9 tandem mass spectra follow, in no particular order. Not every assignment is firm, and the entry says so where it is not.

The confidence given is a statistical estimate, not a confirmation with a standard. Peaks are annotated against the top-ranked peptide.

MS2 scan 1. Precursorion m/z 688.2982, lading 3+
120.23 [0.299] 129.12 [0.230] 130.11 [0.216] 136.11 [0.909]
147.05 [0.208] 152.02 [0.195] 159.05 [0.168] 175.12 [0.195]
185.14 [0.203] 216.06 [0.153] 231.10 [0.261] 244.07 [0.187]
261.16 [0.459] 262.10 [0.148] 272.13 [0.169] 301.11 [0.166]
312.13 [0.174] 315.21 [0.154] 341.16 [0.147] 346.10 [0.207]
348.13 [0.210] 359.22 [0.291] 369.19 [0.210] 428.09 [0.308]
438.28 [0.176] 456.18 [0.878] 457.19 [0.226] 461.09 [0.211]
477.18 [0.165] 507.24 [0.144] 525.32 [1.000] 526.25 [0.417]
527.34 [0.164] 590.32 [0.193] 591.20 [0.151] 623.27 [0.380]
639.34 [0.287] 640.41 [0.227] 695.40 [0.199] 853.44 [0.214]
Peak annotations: none
Candidate: no reliable match

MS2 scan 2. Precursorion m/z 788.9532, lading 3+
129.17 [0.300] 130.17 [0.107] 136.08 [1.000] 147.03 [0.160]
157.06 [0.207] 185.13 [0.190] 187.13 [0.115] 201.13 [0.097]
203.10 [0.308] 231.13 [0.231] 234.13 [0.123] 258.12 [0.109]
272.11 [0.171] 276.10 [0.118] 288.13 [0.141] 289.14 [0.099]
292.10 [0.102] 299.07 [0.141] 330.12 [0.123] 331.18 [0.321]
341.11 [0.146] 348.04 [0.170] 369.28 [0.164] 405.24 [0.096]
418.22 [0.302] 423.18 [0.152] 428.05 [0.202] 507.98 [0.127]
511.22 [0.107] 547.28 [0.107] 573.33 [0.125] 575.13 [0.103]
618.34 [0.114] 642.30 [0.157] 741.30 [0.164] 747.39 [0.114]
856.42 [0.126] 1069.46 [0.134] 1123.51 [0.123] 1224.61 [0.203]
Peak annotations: none
Candidate: unidentified

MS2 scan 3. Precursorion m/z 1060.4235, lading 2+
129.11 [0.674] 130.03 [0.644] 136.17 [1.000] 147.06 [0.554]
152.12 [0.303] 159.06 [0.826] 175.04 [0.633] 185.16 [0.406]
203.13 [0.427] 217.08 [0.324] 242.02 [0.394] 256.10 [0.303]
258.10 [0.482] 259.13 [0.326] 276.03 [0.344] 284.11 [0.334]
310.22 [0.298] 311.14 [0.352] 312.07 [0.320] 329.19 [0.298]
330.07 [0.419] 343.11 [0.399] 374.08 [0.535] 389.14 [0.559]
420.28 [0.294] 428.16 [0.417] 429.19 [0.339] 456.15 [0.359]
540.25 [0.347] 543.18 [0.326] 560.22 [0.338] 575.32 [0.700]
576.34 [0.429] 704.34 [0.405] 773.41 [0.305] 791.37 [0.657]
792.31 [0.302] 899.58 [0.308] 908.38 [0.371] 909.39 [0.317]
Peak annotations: 129.11 is y1-18, 147.06 is y1, 159.06 is imm W, 175.04 is a2, 203.13 is b2, 242.02 is b3-18, 276.03 is y2, 374.08 is b4, 389.14 is y3, 543.18 is b5-17, 560.22 is b5, 575.32 is y5, 704.34 is y6, 791.37 is y7, 792.31 is y7 iso1
Candidate: DSGNWDTSGS(ph)ELSEGELEK, 50%; else DSGNWDTS(ph)GSELSEGELEK, 25%; else DSGNWDT(ph)SGSELSEGELEK, 20%
Organism: Mus musculus

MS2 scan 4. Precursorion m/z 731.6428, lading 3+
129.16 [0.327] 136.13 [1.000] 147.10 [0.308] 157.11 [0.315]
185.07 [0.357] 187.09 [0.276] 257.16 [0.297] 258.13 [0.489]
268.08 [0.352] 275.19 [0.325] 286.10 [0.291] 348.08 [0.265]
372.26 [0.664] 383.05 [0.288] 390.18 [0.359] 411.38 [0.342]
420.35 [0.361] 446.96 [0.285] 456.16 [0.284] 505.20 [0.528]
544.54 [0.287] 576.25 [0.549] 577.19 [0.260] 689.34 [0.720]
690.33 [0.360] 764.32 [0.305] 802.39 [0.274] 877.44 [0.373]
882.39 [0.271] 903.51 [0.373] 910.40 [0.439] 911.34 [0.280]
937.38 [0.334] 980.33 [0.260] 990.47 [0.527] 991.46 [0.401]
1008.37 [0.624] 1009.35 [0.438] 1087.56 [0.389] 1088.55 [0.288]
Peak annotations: 147.10 is y1, 257.16 is y2-18, 275.19 is y2, 390.18 is y3, 456.16 is b4-98, 505.20 is y4, 544.54 is y10^2, 576.25 is y5, 577.19 is y5 iso1, 689.34 is y6, 690.33 is y6 iso1, 802.39 is y7, 903.51 is y8, 937.38 is b8-98, 990.47 is y9, 991.46 is y9 iso1, 1008.37 is b9-98, 1009.35 is b9-98 iso1, 1087.56 is y10, 1088.55 is y10 iso1
Candidate: S(ph)TERS(ph)QEGAPSTLLADDQK, 55%; else ST(ph)ERS(ph)QEGAPSTLLADDQK, 35%; else S(ph)T(ph)ERSQEGAPSTLLADDQK, 5%
Organism: Mus musculus

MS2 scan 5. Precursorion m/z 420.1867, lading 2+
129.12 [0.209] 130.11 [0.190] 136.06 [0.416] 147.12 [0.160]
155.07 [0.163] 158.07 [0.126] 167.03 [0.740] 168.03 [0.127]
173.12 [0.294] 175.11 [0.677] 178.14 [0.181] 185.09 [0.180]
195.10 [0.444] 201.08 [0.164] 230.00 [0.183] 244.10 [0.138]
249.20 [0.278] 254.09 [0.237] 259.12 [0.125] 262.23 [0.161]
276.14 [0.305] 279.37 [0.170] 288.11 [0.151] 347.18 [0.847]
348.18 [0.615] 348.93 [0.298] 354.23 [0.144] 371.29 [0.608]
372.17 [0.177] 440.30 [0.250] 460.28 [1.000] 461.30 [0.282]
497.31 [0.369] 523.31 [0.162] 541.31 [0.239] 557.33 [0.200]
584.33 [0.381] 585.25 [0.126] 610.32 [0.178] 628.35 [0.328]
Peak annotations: 158.07 is y1-17, 175.11 is y1, 185.09 is b2-98, 259.12 is y2-17, 276.14 is y2, 279.37 is y5^2, 347.18 is y3, 371.29 is parent-98^2, 460.28 is y4, 461.30 is y4 iso1, 557.33 is y5
Candidate: DS(ph)PLATR, 99%
Modifications: phosphorylation on S2
Organism: Mus musculus
Order not shown by the fragments: D1-S2

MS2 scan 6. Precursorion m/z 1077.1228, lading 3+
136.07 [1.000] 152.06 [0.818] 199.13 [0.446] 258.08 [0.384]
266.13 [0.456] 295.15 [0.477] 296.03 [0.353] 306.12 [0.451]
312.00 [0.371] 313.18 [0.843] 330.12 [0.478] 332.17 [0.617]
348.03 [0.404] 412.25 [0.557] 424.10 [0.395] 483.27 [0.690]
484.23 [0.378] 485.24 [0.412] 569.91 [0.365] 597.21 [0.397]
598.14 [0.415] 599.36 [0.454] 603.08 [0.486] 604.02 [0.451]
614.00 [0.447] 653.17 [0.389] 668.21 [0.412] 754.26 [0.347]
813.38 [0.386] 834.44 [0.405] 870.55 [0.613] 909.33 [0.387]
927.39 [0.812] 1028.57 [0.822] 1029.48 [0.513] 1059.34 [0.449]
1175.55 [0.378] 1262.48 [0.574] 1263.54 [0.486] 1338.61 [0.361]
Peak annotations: none
Candidate: unknown

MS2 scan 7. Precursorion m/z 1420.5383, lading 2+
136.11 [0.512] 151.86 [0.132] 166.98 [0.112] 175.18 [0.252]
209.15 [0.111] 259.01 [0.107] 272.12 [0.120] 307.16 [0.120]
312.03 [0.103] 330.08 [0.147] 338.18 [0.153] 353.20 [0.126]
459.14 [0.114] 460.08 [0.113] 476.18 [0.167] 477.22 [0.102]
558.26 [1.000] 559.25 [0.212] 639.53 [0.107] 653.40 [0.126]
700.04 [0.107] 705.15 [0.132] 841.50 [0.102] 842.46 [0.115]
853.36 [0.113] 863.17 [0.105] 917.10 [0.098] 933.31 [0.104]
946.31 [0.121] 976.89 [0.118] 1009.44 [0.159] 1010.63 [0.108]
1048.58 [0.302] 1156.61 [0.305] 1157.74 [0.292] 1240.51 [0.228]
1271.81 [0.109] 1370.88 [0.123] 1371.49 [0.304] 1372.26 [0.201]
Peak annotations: none
Candidate: no peptide assigned

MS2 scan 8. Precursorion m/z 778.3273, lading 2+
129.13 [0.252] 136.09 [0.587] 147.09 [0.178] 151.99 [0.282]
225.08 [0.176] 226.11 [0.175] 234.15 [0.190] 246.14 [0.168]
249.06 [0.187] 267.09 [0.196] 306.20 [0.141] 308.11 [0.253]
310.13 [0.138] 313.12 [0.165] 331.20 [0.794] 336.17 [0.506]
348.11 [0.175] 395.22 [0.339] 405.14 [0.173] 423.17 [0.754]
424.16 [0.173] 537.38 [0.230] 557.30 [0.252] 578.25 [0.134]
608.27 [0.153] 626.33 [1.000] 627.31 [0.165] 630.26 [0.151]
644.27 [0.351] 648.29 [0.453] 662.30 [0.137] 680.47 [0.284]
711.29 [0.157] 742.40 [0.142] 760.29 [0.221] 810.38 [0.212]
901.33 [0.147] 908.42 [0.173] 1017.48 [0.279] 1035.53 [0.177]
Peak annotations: 129.13 is y1-18, 147.09 is y1, 234.15 is y2, 308.11 is a3, 313.12 is y3-18, 331.20 is y3, 336.17 is b3, 395.22 is a4, 405.14 is b4-18, 423.17 is b4, 424.16 is b4 iso1, 557.30 is y5, 626.33 is y6-18, 630.26 is b6-18, 644.27 is y6, 648.29 is b6, 810.38 is y8-98, 901.33 is b9-98, 908.42 is y8, 1035.53 is y10-98
Candidate: (pyro)-QSHSPQPS(ph)SPEPSK, 70%; else (pyro)-QSHSPQPSS(ph)PEPSK, 25%
Organism: Mus musculus

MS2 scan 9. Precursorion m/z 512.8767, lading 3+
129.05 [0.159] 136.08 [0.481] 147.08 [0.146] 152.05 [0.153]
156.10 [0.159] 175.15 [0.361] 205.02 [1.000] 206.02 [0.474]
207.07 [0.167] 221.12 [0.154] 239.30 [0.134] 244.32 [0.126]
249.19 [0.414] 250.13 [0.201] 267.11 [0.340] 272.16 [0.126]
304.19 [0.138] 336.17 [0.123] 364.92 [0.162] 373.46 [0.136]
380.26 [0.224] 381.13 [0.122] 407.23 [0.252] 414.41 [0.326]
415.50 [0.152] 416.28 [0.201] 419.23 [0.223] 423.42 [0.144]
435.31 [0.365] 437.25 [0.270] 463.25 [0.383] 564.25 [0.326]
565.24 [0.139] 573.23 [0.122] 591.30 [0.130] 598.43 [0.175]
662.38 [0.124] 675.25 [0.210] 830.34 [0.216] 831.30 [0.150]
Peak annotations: 175.15 is y1, 249.19 is b2-18, 267.11 is b2, 304.19 is y2, 380.26 is b3, 414.41 is b8-18^2, 419.23 is b4-18, 423.42 is b8^2, 435.31 is y3, 437.25 is b4, 564.25 is y4, 565.24 is y4 iso1, 591.30 is b6
Candidate: EHLGPGSS(ph)QEMER, 80%; else EHLGPGS(ph)SQEMER, 20%
Organism: Mus musculus

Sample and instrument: The sample was sourced from Mus musculus. Acquired on Orbitrap Fusion Lumos. Expect fragment mass errors of up to 0.5 m/z.